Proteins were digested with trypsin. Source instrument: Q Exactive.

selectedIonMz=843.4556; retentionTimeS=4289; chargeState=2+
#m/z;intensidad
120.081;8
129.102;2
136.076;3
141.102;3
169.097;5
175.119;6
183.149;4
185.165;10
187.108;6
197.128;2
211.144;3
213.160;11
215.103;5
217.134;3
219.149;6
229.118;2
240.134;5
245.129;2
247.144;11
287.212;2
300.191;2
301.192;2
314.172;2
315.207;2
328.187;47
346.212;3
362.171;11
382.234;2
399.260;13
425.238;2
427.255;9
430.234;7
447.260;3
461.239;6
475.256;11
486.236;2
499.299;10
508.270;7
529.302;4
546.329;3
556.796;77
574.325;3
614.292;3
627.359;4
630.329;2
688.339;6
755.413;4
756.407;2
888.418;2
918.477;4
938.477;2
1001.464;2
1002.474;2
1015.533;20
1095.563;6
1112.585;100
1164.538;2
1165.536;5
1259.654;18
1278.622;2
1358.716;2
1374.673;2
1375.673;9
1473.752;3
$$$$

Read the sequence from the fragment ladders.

From precursor m/z 843.4556 and charge 2+, the neutral mass comes to 1684.897 Da.

y ladder (C-terminus first), start = water + proton (19.018):
y1 175.119: +156.101 = R
y ion 499.299: +324.180 = a gap, not read here
y ion 627.359: +128.060 = Q
y ion 755.413: +128.054 = Q
y ion 918.477: +163.064 = Y
y ion 1015.533: +97.056 = P
y ion 1112.585: +97.052 = P
y ion 1259.654: +147.069 = F
y ion 1358.716: +99.062 = V
y ion 1473.752: +115.036 = D
Subtract the last y ion from the whole peptide (MH+): 212.15 = possibly L/I + V (order not shown)

b series, read from the N-terminus, beginning at a proton (1.007):
b2 213.160: +212.153 = possibly L/I + V (order not shown)
b3 328.187: +115.027 = D
b4 427.255: +99.068 = V
b5 574.325: +147.070 = F

What the steps support is [gap 212.153]DVFPPYQQ[gap 324.180]R; they leave the rest open.

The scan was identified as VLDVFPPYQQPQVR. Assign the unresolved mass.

The gap of 212.153 is VL, calculated 212.152.
The gap of 324.180 is PQV, calculated 324.180.
Whole peptide: calculated 1684.894 Da, measured 1684.897.

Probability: 0.99
Annotated peaks: 120.081 [F immonium], 136.076 [Y immonium], 175.119 [y1], 185.165 [a2], 187.108 [internal DV-CO], 213.160 [b2], 215.103 [internal DV], 217.134 [internal FP-CO], 219.149 [internal VF-CO], 229.118 [internal LD], 245.129 [internal FP], 247.144 [internal VF], 300.191 [a3], 328.187 [b3], 362.171 [internal DVF], 399.260 [a4], 427.255 [b4], 475.256 [internal LDVF], 486.236 [internal PPYQ], 499.299 [y4], 508.270 [y8 2+], 546.329 [a5], 556.796 [y9 2+], 574.325 [b5], 614.292 [internal PPYQQ], 627.359 [y5], 630.329 [y10 2+], 755.413 [y6], 918.477 [y7], 1015.533 [y8], 1095.563 [y9-NH3], 1112.585 [y9], 1259.654 [y10], 1358.716 [y11], 1473.752 [y12]
Likely also present: AAPAPLYNSFTDVYR (2+), giving 240.134 [b3], 1001.464 [y8], 1164.538 [y9], 1374.673 [y11]